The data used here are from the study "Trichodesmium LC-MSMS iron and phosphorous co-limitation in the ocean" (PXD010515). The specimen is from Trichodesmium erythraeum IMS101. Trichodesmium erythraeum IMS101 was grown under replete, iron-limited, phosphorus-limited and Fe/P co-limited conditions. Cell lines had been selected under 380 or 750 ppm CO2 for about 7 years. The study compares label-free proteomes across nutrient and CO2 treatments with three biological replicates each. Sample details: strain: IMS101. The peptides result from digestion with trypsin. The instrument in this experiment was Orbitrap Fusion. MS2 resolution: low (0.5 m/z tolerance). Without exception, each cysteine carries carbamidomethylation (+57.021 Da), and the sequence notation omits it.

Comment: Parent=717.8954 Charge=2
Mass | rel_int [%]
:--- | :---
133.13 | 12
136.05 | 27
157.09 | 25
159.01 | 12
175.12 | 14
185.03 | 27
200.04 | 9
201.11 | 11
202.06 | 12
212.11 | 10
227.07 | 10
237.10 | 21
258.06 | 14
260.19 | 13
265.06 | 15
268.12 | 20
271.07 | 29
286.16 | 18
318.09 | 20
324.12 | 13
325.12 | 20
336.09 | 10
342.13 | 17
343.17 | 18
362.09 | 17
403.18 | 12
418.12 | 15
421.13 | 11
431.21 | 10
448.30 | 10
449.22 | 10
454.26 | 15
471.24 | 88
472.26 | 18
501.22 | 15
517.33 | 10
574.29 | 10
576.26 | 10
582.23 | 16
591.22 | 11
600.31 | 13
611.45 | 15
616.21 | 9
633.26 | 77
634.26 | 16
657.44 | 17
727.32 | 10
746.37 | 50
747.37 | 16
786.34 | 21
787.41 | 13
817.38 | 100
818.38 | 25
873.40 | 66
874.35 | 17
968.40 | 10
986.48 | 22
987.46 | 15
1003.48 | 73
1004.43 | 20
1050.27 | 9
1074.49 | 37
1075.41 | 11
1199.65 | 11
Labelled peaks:
Imm-Y	136.05
a2	157.09
b2	185.03
a3	258.06
y2	260.19
b3-18	268.12
b3	286.16
a4	421.13
b4-18	431.21
b4	449.22
y4	471.24
y4 iso1	472.26
y5-18	582.23
y5	600.31
y7	786.34
y7 iso1	787.41
b8-18	817.38
b8-18 iso1	818.38
y8	873.40
y8 iso1	874.35
y9	986.48
y9 iso1	987.46
Likeliest peptide: IATYLSSVEPNLK [very high, 99%]
Modified residues: none
Elemental formula: C65H107N15O21
Precursor error: -0.2 ppm
Matched intensity: 44%
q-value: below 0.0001
Source protein: Probable aspartoacylase (Tery_4698, Q10VR3)
Precursor neutral mass: 1433.776 Da
Order not fixed by the main ion series: I1-A2, S7-V8, P10-N11, L12-K13